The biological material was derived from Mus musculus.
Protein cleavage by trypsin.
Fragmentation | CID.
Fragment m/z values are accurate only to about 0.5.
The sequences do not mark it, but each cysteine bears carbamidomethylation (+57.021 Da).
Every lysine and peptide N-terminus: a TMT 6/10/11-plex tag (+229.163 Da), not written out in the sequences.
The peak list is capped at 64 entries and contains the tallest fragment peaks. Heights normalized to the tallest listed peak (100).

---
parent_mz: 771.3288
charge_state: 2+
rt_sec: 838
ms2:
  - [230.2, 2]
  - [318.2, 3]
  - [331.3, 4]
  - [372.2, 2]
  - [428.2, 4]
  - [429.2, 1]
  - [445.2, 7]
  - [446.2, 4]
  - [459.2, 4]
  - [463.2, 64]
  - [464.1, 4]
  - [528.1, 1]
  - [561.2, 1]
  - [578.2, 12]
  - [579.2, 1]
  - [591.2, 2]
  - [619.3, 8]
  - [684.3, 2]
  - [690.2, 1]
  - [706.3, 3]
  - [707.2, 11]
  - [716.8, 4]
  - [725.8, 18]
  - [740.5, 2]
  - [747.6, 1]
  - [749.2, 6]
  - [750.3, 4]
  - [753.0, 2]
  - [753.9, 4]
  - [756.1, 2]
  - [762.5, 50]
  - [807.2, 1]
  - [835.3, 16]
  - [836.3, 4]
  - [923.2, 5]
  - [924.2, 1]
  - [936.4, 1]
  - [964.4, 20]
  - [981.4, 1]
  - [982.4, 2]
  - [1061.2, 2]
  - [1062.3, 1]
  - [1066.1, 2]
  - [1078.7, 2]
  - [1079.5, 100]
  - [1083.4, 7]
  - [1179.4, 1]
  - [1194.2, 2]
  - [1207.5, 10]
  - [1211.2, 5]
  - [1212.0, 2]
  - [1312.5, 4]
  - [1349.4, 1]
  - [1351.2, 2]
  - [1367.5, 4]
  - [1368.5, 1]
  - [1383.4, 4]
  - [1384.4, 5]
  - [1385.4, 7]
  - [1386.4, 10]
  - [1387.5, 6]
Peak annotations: y2-NH3 (318.2); b1 (331.3); y3-H2O (445.2); b2 (459.2); y3 (463.2); y3 13C (464.1); y4 (578.2); y4 13C (579.2); a3 (591.2); b3 (619.3); b4 (706.3); y5 (707.2); precursor-H2O++ (762.5); b5 (835.3); y7 (923.2); y7 13C (924.2); b6 (964.4); b7-H2O (1061.2); b7 (1079.5); y8 (1083.4); y9-NH3 (1194.2); b8 (1207.5); b9 (1367.5); b9 13C (1368.5)
Ranking: {"TQCSEEDQCR": "confident"}
Error: -1.2 ppm; Bonds covered: 9 of 9; From protein: Protein fem-1 homolog B (Fem1b, Q9Z2G0); Position in protein: 457-466; Species: Mus musculus; Measured neutral mass: 1540.643 Da